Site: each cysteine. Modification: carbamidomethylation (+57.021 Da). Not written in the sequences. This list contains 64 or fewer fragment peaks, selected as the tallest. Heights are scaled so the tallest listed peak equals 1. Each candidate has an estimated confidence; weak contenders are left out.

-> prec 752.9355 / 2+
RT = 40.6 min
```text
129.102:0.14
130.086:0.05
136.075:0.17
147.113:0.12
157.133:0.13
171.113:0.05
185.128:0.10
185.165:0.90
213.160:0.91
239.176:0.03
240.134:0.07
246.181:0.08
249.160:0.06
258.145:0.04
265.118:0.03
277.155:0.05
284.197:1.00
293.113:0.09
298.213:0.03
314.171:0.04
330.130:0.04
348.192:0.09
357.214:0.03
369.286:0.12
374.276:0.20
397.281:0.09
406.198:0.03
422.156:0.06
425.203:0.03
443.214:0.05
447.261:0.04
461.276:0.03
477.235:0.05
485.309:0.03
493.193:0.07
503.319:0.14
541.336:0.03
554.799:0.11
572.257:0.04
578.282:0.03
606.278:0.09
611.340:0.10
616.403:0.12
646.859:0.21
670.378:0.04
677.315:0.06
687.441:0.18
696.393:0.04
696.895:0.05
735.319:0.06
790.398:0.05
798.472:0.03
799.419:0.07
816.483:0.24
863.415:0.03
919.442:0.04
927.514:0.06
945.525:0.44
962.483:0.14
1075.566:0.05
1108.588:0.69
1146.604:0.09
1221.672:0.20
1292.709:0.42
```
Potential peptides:
#1 LVALYEEALEKVK (0.99)
Mods: none | Chemical formula: C70H117N15O21 | Calculated mass: 1503.8548 Da | Matched intensity: 90% | Order not shown by the fragments: none
Fragment ions: 284.197: b3+ | 213.160: b2+ | 185.165: a2+ | 1108.588: y9+ | 945.525: y8+ | 1292.709: y11+ | 816.483: y7+ | 646.859: y11++ | 1221.672: y10+ | 374.276: y3+ | 687.441: y6+ | 136.075: imm(Y) | 503.319: y4+ | 129.102: y1-H2O+ | 157.133: AL-CO internal | 616.403: y5+ | 369.286: a4+ | 147.113: y1+ | 554.799: y9++ | 185.128: AL internal | 611.340: y10++ | 293.113: YE internal | 397.281: b4+ | 348.192: ALY internal | 246.181: y2+ | 240.134: EK-H2O internal | 493.193: YEEA internal | 249.160: LY-CO internal | 422.156: YEE internal | 927.514: y8-H2O+ | 443.214: EEAL internal | 477.235: ALYE internal | 696.895: y12++ iso1 | 277.155: LY internal | 130.086: y1-NH3+ | 171.113: VA internal | 314.171: EAL internal | 447.261: VALY internal | 696.393: y12++ | 258.145: EK internal | 330.130: EEA internal | 485.309: y4-H2O+ | 265.118: YE-CO internal | 798.472: y7-H2O+ | 406.198: LYE internal | 357.214: EKV internal

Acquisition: Sample species: Prevotella intermedia ATCC 25611 = DSM 20706. Cleavage enzyme: trypsin. The mass spectrometer used for acquisition was Orbitrap Fusion Lumos.